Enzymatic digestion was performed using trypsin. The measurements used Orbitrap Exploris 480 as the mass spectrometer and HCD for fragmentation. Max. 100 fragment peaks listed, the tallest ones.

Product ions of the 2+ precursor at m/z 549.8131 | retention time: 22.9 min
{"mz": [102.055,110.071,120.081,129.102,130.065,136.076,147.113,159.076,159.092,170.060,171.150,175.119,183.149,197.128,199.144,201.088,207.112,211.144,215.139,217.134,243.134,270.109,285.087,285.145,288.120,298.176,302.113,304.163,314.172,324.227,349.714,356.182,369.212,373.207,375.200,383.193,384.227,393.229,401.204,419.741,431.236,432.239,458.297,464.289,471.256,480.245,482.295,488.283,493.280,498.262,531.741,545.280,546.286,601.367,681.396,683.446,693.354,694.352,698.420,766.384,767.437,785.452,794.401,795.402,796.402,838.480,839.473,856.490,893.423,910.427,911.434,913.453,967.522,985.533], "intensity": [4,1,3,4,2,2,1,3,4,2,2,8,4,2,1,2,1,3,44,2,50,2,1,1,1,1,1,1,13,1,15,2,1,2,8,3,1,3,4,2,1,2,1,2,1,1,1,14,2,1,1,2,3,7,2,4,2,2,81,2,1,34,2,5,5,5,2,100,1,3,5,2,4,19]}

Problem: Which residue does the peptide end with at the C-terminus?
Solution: The residue is arginine (R).

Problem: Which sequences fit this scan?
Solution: LEASPIIAER (very high, 99%)

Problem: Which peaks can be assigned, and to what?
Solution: {"102.06": "imm. E", "159.08": "internal AS", "175.12": "y(1)", "183.15": "internal PI-CO", "201.09": "internal EA", "211.14": "internal PI", "215.14": "a(2)", "243.13": "b(2)", "270.11": "internal EAS-H2O", "288.12": "internal EAS", "298.18": "internal SPI", "304.16": "y(2)", "314.17": "b(3)", "324.23": "internal PII", "349.71": "y(6) 2+", "369.21": "internal ASPI", "373.21": "a(4)", "375.20": "y(3)", "383.19": "b(4)-H2O", "384.23": "y(7)-H2O 2+", "393.23": "y(7) 2+", "401.20": "b(4)", "419.74": "y(8)-H2O 2+", "471.26": "y(4)-NH3", "480.25": "b(5)-H2O", "488.28": "y(4)", "498.26": "b(5)", "601.37": "y(5)", "681.40": "y(6)-NH3", "698.42": "y(6)", "767.44": "y(7)-H2O", "785.45": "y(7)", "838.48": "y(8)-H2O", "856.49": "y(8)", "967.52": "y(9)-H2O", "985.53": "y(9)"}